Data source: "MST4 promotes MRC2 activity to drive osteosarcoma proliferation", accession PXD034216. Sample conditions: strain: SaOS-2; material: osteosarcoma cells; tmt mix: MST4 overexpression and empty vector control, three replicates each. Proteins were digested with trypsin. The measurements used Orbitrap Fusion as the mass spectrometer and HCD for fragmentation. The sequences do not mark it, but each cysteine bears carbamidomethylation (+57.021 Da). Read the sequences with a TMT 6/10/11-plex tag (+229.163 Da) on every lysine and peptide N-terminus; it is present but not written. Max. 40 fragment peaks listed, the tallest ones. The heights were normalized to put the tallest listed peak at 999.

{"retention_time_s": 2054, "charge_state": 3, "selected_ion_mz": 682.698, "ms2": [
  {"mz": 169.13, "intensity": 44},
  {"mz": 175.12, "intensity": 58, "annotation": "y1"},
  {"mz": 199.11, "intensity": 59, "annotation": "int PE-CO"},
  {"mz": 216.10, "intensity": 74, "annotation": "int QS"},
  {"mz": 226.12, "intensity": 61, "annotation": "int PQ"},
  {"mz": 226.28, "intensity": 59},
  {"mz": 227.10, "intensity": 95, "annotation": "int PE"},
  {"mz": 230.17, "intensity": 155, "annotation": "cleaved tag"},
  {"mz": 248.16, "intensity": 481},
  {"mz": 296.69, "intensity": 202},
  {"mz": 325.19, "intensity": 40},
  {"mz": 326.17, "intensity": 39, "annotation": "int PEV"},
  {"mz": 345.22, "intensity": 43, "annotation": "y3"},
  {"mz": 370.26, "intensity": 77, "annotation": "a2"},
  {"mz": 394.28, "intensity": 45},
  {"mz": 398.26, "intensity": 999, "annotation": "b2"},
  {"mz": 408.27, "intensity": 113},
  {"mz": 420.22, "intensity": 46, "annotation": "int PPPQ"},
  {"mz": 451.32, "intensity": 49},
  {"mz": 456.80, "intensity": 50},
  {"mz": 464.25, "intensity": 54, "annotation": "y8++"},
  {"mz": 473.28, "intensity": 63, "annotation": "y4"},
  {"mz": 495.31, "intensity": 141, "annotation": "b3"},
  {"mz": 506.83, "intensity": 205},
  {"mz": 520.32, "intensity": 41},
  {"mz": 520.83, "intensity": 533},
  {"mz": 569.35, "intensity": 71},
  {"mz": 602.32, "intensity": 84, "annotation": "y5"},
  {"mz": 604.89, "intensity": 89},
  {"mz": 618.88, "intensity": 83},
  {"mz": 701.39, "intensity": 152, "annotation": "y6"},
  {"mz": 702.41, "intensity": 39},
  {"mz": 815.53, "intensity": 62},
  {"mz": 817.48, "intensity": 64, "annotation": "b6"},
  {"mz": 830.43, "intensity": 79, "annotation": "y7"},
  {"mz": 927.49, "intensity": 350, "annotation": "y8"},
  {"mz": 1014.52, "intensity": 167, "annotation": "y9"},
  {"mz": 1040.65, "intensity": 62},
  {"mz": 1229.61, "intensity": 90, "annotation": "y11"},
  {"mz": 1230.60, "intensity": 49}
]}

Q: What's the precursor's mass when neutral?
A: 2045.072 Da = 3 × (m/z − 1.00728).

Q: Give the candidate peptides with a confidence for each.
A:
  PAPPPQSQSPEVEQLGR, probability 99%